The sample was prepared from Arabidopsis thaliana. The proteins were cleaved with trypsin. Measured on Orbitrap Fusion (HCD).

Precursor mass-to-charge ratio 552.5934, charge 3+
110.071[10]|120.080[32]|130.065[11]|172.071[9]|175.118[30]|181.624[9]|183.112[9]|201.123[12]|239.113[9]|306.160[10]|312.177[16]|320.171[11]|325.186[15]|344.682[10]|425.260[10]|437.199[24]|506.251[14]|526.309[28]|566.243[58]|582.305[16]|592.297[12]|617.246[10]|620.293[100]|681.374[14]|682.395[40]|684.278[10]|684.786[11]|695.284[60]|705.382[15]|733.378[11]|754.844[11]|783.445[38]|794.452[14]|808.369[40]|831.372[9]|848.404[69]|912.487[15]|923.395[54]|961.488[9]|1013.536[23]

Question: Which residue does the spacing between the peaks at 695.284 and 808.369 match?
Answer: It works out to 113.085, which fits leucine or isoleucine (L/I) (residue mass 113.084).

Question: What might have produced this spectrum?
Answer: RYWNIDLEEMMR (prob. 99%)

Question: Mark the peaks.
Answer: b(4)+ = 620.29, b(6)+ = 848.40, y(5)+ = 695.28, y(4)+ = 566.24, y(7)+ = 923.40, y(6)+ = 808.37, y(1)+ = 175.12, y(3)+ = 437.20, a(5)+ = 705.38, b(3)+ = 506.25, a(4)+ = 592.30, b(5)+ = 733.38, b(2)+ = 320.17, y(2)+ = 306.16, b(7)+ = 961.49, b(6)-NH3+ = 831.37